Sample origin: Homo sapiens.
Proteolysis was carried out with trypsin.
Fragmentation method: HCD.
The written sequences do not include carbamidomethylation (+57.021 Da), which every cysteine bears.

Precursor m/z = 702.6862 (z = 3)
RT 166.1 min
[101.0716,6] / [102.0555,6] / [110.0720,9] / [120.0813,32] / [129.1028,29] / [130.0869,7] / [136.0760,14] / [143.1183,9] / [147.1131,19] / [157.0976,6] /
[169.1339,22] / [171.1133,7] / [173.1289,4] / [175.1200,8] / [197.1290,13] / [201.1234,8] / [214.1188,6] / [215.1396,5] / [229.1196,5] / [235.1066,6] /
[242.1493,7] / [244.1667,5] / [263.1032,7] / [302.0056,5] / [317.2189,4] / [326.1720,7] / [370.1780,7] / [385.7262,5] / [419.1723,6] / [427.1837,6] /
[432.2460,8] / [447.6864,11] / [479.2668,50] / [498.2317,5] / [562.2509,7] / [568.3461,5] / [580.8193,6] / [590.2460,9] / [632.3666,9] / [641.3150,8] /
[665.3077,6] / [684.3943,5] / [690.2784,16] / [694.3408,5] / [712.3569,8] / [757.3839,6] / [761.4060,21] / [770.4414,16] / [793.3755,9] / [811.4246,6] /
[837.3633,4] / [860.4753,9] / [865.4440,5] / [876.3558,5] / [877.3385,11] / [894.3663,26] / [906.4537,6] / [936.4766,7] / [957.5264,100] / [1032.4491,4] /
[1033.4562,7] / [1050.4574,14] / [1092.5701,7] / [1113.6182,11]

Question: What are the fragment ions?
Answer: 147.1131: y1 +K | 317.2189: y3 +AV | 432.2460: y4 +D | 632.3666: y6 +TV | 761.4060: y7 +E | 860.4753: y8 +V | 957.5264: y9 +P | 479.2668: y9 2+ | 1113.6182: y11 +GV | 690.2784: b6 | 894.3663: b8 +FG | 1050.4574: b10 +VG | 129.1028: y1-H2O | 130.0869: y1-NH3 | 876.3558: b8-H2O | 877.3385: b8-NH3 | 1032.4491: b10-H2O | 143.1183: int(AV-CO) | 157.0976: int(GV) | 169.1339: int(VP-CO) | 171.1133: int(AV) | 173.1289: int(TV-CO) | 197.1290: int(VP) | 201.1234: int(TV) | 214.1188: int(GVG) | 229.1196: int(VE) | 326.1720: int(PVE) | 641.3150: int(PVETVD) | 102.0555: imm(E) | 120.0813: imm(F)

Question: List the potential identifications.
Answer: VM[Oxidation]AENEFGVGVPVETVDAVK 98%